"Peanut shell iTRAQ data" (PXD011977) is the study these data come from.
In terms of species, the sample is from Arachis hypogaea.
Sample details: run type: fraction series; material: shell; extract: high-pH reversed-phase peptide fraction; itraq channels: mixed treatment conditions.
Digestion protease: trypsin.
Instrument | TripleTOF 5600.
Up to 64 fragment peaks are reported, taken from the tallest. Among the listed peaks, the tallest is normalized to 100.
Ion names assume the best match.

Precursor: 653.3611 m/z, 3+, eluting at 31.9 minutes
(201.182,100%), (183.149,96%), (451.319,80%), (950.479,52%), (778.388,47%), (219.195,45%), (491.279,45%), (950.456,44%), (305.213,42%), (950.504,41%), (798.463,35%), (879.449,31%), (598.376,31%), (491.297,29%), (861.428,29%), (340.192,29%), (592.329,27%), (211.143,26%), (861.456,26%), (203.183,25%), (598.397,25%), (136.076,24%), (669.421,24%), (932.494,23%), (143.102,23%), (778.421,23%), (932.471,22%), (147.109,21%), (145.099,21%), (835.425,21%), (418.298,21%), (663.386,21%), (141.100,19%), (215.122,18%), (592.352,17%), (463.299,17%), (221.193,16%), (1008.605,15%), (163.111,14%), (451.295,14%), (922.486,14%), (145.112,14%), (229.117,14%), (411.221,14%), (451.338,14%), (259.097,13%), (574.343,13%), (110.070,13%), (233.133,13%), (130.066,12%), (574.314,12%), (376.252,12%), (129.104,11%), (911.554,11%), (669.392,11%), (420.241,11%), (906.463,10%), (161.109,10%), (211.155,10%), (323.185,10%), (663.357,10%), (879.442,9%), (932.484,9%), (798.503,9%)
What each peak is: 451.319 -> y1, 598.376 -> y2, 669.421 -> y3, 798.463 -> y4, 911.554 -> y5, 1008.605 -> y6, 491.297 -> b1, 592.329 -> b2, 663.386 -> b3, 778.388 -> b4, 879.449 -> b5, 950.479 -> b6, 861.428 -> b5-H2O, 932.484 -> b6-H2O, 463.299 -> a1, 922.486 -> a6, 411.221 -> int APIE, 305.213 -> tag ion
Possible sequences:
1. [+304.2054]-WTADTAPIEAFK[+304.2054], probability 0.99
PTMs: an iTRAQ 8-plex tag on the N-terminus and an iTRAQ 8-plex tag on K12 | Chemical formula: C77[13C]14H140N20[15N]2O25 | Matched intensity: 34% | Measured neutral mass: 1957.061 Da | Termini: one end was not made by the enzyme